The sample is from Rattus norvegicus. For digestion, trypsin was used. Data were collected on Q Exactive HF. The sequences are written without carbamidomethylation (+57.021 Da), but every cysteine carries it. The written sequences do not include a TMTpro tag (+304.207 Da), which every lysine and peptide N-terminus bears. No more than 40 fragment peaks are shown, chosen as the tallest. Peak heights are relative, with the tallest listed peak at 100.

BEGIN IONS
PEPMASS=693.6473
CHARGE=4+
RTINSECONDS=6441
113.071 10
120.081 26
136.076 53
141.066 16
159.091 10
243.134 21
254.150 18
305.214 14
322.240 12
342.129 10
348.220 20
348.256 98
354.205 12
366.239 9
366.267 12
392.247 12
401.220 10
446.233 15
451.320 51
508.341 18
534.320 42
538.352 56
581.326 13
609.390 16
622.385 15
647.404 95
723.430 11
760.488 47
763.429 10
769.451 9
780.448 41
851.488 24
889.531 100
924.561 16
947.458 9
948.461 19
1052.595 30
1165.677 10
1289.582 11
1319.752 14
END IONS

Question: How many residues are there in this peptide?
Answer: The peptide has 21 residues.

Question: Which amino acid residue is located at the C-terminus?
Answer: Lysine [K].

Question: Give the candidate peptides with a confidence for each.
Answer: SAAILEYLTAEVLELAGNASK - secure

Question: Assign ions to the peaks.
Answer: 136.076 = Imm-Y; 243.134 = int(LE); 305.214 = intact tag; 392.247 = b1; 451.320 = y1; 534.320 = b3; 538.352 = y2; 609.390 = y3; 647.404 = b4; 723.430 = y4; 760.488 = b5; 763.429 = y5-NH3; 780.448 = y5; 851.488 = y6; 889.531 = b6; 1052.595 = b7; 1165.677 = b8; 1319.752 = b10-H2O

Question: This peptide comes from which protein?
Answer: Histone H2A.Z (H2az1, P0C0S7), residues 55 to 75; the same sequence is also encoded elsewhere (other genes: 3).

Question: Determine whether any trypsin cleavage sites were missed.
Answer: No.

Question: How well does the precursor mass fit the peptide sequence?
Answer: The computed m/z is 693.6476; the error is therefore -0.5 ppm.

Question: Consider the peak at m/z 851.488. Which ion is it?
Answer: m/z 851.488 is labelled y6, which refers to the last 6 residues (AGNASK), charge 1+.